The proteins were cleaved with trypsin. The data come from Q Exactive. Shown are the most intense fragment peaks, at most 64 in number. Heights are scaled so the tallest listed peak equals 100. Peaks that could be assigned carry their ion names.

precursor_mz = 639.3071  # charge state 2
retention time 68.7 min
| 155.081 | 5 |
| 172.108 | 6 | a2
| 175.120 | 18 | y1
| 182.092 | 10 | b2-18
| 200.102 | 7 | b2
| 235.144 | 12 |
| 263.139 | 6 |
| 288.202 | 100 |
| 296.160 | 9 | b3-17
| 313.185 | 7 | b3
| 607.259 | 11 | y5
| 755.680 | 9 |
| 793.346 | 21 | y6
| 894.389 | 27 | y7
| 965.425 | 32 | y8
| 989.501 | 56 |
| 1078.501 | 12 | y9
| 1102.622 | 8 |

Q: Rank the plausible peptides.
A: QAIATWC(+57.02)QGSR
Match confidence: very high

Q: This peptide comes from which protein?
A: ProQ/FinO domain-containing protein (PA2582, Q9I0Q4), residues 90 to 100.

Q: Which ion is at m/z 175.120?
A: The identity of the m/z 175.120 peak is y1: the last residue (R), charge 1+.

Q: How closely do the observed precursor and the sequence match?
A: The m/z should be 639.3064 in theory, so the error is +1.1 ppm.